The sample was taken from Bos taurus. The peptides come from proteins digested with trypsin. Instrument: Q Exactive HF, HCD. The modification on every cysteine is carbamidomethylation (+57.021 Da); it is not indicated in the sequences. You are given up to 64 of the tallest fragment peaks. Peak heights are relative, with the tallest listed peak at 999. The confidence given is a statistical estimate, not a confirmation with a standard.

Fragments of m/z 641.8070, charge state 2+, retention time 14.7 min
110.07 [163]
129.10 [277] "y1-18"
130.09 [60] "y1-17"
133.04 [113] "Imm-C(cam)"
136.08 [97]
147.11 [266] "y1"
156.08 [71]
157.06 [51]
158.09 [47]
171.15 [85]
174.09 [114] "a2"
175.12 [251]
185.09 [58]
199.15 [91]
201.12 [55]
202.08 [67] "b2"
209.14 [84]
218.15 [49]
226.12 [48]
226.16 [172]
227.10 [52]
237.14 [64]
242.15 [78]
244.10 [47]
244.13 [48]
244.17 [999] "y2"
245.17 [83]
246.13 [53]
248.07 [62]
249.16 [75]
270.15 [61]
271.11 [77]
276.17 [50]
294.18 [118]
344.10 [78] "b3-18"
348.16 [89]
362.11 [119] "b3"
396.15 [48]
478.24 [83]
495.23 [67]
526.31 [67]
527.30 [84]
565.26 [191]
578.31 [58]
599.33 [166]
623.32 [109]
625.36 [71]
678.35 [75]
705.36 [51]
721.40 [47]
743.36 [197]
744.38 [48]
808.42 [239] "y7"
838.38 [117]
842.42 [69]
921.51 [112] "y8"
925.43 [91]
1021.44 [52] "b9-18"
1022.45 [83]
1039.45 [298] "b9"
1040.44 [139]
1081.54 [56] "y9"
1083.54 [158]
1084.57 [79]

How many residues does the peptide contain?
The peptide has 11 residues.

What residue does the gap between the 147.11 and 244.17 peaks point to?
With a residue mass of 97.05, proline (P) matches the gap of 97.06.

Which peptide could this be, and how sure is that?
#1 NSCISSFKDPK, confident, 99%

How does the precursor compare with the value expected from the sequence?
The calculated m/z equals 641.8084; accordingly, the error equals -2.3 ppm.

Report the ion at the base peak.
Peak m/z 244.17 -> y2: the last 2 residues (PK), charge 1+.

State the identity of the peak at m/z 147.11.
The signal at m/z 147.11 corresponds to y1, namely the last residue (K), charge 1+.

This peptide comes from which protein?
Lymphocyte cytosolic protein 1 (LCP1, A0A3Q1LSN0), residues 544 to 554.